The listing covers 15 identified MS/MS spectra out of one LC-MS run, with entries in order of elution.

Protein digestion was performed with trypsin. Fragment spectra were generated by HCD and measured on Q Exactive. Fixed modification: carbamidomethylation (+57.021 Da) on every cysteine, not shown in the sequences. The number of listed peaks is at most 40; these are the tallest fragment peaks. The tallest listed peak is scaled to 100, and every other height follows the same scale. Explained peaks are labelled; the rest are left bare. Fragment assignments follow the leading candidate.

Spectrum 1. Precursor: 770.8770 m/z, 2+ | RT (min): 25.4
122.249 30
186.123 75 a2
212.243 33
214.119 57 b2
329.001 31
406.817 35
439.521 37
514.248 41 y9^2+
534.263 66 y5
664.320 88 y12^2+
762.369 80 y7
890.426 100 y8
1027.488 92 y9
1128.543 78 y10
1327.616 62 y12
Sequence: NVAQTHQIDSSGQR (prob. 0.90)
Chemical formula: C61H101N23O24; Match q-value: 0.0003

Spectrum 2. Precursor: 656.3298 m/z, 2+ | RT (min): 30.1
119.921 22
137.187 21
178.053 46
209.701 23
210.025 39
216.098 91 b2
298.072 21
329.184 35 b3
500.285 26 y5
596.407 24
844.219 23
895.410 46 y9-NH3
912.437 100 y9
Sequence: SQLAPAEDAGPQK (prob. 0.90)
Chemical formula: C55H90N16O21; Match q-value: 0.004

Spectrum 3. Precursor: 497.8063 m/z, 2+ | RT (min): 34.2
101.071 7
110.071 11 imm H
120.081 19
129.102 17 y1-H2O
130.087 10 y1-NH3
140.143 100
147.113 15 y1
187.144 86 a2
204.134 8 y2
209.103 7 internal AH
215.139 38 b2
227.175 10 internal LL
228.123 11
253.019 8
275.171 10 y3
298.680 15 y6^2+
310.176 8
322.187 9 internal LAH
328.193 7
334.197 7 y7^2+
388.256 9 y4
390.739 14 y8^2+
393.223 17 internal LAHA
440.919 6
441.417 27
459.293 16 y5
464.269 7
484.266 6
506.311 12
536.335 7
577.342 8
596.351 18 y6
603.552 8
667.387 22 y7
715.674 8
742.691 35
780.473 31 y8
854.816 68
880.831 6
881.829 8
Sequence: TLLAHAIAGK (prob. 0.99)
Chemical formula: C45H79N13O12; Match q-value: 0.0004

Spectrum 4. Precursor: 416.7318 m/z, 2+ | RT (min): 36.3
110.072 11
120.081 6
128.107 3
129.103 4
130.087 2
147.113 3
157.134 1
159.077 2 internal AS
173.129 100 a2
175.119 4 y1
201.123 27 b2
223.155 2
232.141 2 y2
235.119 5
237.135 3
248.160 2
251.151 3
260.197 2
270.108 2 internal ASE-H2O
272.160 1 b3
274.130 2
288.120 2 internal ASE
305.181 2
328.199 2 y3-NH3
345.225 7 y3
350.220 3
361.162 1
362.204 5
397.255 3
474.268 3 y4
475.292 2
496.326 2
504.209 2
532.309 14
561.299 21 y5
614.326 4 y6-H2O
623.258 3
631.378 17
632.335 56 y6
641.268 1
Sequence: SLASELGR (prob. 0.99)
Chemical formula: C34H61N11O13; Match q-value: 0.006

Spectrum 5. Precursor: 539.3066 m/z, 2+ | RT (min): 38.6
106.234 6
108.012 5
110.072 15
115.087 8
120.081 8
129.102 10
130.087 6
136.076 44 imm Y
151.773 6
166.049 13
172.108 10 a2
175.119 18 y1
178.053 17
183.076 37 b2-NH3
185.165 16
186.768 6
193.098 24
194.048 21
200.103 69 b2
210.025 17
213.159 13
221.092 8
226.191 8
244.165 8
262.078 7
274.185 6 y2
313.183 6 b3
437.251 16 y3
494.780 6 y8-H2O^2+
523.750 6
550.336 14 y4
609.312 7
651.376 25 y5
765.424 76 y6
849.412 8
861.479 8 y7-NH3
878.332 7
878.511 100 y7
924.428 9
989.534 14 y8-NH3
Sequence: AQINTLYVR (prob. 0.99)
Chemical formula: C48H80N14O14; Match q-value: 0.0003

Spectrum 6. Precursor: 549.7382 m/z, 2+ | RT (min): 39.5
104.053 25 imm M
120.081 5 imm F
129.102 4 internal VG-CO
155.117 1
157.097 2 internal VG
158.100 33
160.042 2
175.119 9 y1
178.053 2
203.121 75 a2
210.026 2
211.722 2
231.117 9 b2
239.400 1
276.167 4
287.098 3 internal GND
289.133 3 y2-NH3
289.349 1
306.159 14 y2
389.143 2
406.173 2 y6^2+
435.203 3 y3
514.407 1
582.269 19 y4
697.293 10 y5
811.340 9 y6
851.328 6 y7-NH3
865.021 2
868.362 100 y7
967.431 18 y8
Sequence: MVGNDFEMR (prob. 0.99)
Chemical formula: C45H71N13O15S2; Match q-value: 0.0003

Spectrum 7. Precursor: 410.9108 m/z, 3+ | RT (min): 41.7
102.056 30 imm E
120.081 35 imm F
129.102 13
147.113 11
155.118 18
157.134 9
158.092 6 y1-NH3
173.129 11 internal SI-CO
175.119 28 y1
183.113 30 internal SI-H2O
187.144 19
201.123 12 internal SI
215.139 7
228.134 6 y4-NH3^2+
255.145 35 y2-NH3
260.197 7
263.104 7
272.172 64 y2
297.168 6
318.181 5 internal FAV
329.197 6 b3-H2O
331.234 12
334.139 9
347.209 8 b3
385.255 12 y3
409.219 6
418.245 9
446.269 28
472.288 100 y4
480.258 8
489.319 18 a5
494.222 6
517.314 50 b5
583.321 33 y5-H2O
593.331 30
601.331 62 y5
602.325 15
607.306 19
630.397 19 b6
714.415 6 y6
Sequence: KFAVALESIPR (prob. 0.99)
Chemical formula: C57H95N15O15; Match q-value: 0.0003

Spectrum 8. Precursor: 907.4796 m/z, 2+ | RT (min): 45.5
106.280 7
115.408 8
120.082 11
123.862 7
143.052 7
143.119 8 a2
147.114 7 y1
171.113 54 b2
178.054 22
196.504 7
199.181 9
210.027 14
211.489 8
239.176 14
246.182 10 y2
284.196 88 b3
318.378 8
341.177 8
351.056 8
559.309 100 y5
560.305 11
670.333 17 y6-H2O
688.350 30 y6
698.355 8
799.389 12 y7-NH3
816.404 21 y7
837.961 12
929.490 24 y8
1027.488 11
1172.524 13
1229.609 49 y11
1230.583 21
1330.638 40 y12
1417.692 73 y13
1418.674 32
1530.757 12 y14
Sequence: VALLSTGNELQEPSEVK (prob. 0.99)
Chemical formula: C78H132N20O29; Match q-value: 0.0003

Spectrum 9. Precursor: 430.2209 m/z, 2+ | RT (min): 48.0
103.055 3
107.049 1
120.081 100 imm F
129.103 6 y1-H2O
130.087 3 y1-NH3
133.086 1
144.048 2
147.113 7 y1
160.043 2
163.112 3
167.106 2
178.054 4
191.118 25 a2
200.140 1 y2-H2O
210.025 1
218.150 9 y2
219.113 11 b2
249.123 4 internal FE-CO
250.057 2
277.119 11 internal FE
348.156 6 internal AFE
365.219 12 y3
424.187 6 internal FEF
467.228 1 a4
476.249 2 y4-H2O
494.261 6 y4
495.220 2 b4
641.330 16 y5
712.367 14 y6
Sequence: FAFEFAK (prob. 0.99)
Chemical formula: C44H58N8O10; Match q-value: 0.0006

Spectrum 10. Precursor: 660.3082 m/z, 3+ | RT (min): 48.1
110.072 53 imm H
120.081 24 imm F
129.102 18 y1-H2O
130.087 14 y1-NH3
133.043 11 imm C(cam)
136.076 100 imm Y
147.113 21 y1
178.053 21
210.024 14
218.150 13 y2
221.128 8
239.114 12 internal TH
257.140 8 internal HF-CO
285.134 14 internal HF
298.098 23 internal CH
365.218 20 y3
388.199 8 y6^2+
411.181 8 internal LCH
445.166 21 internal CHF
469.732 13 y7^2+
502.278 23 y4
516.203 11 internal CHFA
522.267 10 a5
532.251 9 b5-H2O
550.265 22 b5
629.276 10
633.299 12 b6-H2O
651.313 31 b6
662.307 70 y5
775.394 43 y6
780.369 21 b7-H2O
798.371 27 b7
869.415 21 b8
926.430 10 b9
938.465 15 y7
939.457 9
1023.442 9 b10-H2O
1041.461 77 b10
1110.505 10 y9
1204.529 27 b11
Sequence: (pyro)-QTVTHTFAGDYLCHFAK (prob. 0.99)
Chemical formula: C90H127N23O26S; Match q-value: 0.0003

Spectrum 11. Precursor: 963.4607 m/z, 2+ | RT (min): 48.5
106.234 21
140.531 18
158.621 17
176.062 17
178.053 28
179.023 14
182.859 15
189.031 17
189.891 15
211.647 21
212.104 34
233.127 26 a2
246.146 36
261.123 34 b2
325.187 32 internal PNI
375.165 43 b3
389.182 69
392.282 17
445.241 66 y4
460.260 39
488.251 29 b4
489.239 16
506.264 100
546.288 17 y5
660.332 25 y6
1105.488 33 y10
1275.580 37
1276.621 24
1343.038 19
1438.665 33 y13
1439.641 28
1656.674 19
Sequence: YPNIYGIGDCINTPNSK (prob. 0.99)
Chemical formula: C84H128N22O28S; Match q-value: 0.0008

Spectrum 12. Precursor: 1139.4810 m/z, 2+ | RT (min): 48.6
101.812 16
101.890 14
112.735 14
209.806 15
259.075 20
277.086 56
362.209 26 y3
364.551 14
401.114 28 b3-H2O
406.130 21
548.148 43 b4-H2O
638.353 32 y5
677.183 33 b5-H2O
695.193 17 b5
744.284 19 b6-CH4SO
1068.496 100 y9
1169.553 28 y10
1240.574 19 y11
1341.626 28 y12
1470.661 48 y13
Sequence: ECEM(ox)EIETATPMSDYLTNK (prob. 0.90)
Chemical formula: C93H148N22O38S3; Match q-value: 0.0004

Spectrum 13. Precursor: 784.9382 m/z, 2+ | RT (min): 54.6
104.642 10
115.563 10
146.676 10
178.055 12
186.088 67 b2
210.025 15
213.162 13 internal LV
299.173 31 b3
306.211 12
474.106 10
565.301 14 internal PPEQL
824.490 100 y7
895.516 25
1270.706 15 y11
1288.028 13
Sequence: GQLVEFAPPEQLLK (prob. 0.90)
Chemical formula: C73H117N17O21; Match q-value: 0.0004

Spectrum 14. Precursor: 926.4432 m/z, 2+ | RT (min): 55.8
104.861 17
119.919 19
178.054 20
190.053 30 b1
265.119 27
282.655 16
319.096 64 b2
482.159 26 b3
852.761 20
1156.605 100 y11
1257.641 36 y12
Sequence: (ac)-M(ox)EYITPENEIALSGAR (prob. 0.90)
Chemical formula: C79H126N20O29S; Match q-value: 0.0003

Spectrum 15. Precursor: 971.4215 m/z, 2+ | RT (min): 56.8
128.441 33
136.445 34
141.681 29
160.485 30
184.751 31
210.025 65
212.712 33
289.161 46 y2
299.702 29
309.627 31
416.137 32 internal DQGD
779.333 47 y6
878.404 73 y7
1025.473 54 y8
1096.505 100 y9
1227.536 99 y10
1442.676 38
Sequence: AEDQGDVMAFVFNNDNR (prob. 0.90)
Chemical formula: C81H120N24O30S; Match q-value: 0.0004